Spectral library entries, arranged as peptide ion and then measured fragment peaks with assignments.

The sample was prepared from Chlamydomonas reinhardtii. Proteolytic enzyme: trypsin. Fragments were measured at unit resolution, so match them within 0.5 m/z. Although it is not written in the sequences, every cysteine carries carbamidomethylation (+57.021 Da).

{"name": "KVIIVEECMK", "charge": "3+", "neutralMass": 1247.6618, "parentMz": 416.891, "peaks": [[147.14,3.91,"y1"],[229.12,3.59],[277.35,35.50,"b5^2"],[278.31,3.81],[284.25,5.98,"y4^2"],[327.85,4.81],[339.82,23.51,"y5-H2O^2"],[341.57,28.66],[342.27,12.06],[348.83,30.40,"y5^2"],[389.36,4.92],[393.28,4.54],[398.34,28.61,"y6^2"],[399.26,5.15],[401.17,5.04],[405.00,5.72],[406.17,5.89],[407.08,8.77],[407.90,43.33],[408.86,3.20],[435.26,3.08],[438.21,10.62,"y3"],[454.39,100.00,"b4"],[455.35,27.49,"b4 isotope"],[456.35,3.92],[523.46,4.71],[532.45,8.70],[552.00,5.37],[553.48,38.43,"b5"],[554.43,11.28,"b5 isotope"],[567.30,41.46,"y4"],[568.29,11.25,"y4 isotope"],[569.30,5.81],[674.49,4.44],[678.31,15.61,"y5-H2O"],[679.28,4.92],[682.53,4.01,"b6"],[696.36,56.05,"y5"],[697.33,21.63,"y5 isotope"],[698.29,6.99]]}
Conf.: very strong

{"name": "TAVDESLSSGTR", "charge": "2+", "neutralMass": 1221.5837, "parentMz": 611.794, "peaks": [[447.63,11.10],[483.37,8.30],[489.03,22.11],[507.30,13.62,"y5"],[508.68,13.66],[525.59,7.92,"y10^2"],[531.79,10.40],[560.80,9.95],[579.77,11.02],[580.84,33.28],[594.27,10.88],[595.10,7.98],[596.41,11.82],[598.58,10.80],[599.40,12.95],[600.24,7.87],[602.06,22.09],[603.04,38.01,"p-H2O^2"],[604.18,40.60],[632.93,7.79],[693.55,11.97],[704.45,14.27],[705.48,8.53],[707.37,10.94,"y7"],[713.32,63.48],[726.32,11.71],[732.21,100.00],[732.83,31.54],[736.58,15.15],[750.89,8.28],[751.58,8.83],[763.29,7.75],[764.10,8.34],[765.35,44.73],[771.54,9.47],[817.48,7.76],[951.49,11.02,"y9"],[997.59,14.23],[1050.65,9.25,"y10"],[1068.64,10.62]]}
Conf.: very strong

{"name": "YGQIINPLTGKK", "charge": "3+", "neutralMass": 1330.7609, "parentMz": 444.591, "peaks": [[135.99,17.03,"Imm-Y"],[193.11,5.62,"a2"],[221.08,20.02,"b2"],[228.11,4.69],[274.39,6.52],[322.30,21.68,"y6^2"],[332.23,5.32,"y3"],[349.14,21.46,"b3"],[350.17,5.06,"b3 isotope"],[365.34,14.27],[370.58,5.26],[371.33,9.50,"y10^3"],[379.36,17.82,"y7^2"],[393.67,6.21,"b7^2"],[427.41,10.33],[429.22,4.82],[433.24,52.88,"y4"],[434.23,13.68,"y4 isotope"],[435.90,50.39,"y8^2"],[436.90,4.93],[462.20,14.47,"b4"],[463.21,4.42,"b4 isotope"],[492.54,99.85,"y9^2"],[547.64,32.20],[548.38,23.22],[556.54,100.00,"y10^2"],[557.46,12.85],[575.35,8.12,"b5"],[576.45,16.49],[577.29,4.19],[584.88,59.57,"y11^2"],[585.51,55.47],[643.41,16.25,"y6"],[644.45,7.55,"y6 isotope"],[672.34,5.99,"b6-NH3"],[689.38,9.06,"b6"],[690.38,5.80],[757.56,6.08,"y7"],[758.47,4.13],[786.41,4.27,"b7"]]}
Conf.: very strong

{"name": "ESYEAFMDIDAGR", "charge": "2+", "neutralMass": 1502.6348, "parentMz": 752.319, "peaks": [[418.22,33.37,"y4"],[531.35,16.38,"y5"],[545.41,21.20],[562.20,31.86,"b5-H2O"],[643.05,26.17],[644.22,23.83],[646.45,59.67,"y6"],[709.29,27.49,"b6-H2O"],[725.34,12.45],[727.37,15.97,"b6"],[728.63,14.90],[733.00,12.30],[734.49,100.00],[739.62,22.72],[740.63,16.94],[743.01,22.86],[771.48,12.60],[777.41,72.51,"y7"],[778.48,24.30,"y7 isotope"],[779.81,40.43],[780.65,67.58],[781.76,20.18],[782.50,18.38],[783.79,82.81],[786.65,29.32],[788.14,18.51],[840.45,12.60,"b7-H2O"],[846.11,16.21],[852.13,16.17],[853.20,18.48],[858.43,13.78,"b7"],[916.34,17.00],[924.50,79.59,"y8"],[925.55,34.06,"y8 isotope"],[952.69,18.86],[973.53,20.67,"b8"],[995.54,36.18,"y9"],[996.50,22.79,"y9 isotope"],[1060.57,21.36],[1124.62,14.21,"y10"]]}
Conf.: very strong